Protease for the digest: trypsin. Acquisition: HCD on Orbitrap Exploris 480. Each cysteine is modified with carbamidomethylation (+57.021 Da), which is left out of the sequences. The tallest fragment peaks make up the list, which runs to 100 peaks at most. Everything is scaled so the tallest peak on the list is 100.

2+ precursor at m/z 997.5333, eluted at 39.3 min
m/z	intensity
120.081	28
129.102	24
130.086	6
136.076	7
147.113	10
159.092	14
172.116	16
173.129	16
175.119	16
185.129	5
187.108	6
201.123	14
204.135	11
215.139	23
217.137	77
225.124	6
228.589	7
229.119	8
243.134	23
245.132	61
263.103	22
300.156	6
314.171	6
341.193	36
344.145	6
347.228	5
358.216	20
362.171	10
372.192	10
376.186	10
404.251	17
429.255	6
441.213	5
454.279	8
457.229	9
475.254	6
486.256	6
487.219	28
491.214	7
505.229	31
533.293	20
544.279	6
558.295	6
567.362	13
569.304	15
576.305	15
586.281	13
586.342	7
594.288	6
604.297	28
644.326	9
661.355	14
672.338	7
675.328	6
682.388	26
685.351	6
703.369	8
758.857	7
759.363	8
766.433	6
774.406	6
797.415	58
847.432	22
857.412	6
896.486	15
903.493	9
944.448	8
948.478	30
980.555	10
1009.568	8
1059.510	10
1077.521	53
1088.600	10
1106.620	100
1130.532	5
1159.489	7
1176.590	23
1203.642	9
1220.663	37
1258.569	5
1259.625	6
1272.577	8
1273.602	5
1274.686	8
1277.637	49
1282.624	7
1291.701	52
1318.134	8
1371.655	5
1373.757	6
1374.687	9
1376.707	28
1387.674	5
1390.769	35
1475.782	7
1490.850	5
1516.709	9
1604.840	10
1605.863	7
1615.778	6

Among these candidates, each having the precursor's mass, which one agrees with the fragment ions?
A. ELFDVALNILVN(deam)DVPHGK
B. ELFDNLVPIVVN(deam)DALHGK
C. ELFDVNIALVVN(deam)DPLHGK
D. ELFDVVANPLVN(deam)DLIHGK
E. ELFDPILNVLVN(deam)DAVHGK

Option D.

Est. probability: 99%
Peak assignments: {"imm(F)": 120.081, "y1-H2O": 129.102, "y1-NH3": 130.086, "y1": 147.113, "y2-NH3": 187.108, "internal DL-CO": 201.123, "y2": 204.135, "a2": 215.139, "b2-H2O": 225.124, "internal DL": 229.119, "b2": 243.134, "internal FD": 263.103, "internal DVV": 314.171, "y3": 341.193, "internal N(deam)DL": 344.145, "internal FDV": 362.171, "b3-H2O": 372.192, "internal LFD": 376.186, "y4": 454.279, "internal N(deam)DLI": 457.229, "internal LFDV": 475.254, "b4-H2O": 487.219, "b4": 505.229, "y5": 567.362, "a5": 576.305, "b5": 604.297, "y6": 682.388, "b6-H2O": 685.351, "b6": 703.369, "b7": 774.406, "y7": 797.415, "y8": 896.486, "y9": 1009.568, "y10-H2O": 1088.600, "y10": 1106.620, "y11-NH3": 1203.642, "y11": 1220.663, "y12": 1291.701, "y13": 1390.769}